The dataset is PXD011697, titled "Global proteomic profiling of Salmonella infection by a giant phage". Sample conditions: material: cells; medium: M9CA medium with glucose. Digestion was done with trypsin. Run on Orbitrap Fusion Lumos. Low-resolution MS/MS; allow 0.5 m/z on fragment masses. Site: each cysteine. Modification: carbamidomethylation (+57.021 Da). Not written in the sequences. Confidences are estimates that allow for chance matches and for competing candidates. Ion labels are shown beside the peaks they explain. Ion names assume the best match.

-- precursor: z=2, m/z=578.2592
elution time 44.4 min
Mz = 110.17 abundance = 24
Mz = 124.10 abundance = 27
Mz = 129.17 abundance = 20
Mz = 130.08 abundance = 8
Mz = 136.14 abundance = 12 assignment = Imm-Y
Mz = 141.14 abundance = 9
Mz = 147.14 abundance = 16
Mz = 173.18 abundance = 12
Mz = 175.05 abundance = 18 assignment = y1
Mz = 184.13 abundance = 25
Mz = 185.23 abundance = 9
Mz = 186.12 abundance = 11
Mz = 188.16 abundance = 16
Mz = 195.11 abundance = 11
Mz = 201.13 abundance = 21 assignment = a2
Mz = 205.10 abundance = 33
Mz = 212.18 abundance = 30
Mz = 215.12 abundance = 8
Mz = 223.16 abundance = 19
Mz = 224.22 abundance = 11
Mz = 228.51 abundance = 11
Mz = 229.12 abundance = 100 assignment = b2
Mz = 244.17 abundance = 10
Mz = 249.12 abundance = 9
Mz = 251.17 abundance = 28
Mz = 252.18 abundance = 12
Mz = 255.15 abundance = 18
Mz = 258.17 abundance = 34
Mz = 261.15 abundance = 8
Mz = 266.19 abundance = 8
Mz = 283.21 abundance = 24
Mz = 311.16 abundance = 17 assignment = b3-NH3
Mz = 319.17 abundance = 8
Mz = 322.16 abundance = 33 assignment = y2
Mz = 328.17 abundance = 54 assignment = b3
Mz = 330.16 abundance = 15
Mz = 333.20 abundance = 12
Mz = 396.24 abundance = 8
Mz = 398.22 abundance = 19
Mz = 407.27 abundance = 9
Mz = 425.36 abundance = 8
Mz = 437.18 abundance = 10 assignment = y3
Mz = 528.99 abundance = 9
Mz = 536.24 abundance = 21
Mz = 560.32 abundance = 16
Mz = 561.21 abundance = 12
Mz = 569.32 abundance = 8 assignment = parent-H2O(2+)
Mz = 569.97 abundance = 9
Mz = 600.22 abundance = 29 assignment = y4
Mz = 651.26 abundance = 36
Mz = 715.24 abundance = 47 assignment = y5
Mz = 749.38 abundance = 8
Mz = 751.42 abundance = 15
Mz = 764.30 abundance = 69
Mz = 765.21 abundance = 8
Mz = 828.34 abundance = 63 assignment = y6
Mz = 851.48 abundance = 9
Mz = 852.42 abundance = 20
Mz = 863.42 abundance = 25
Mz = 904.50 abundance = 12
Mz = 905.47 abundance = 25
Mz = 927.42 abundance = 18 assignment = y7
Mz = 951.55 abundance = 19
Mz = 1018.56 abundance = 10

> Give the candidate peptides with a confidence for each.
* NNVLDYDM(ox)R | 0.99

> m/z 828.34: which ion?
The ion at m/z 828.34 is y6, corresponding to the last 6 residues (LDYDMR), charge 1+.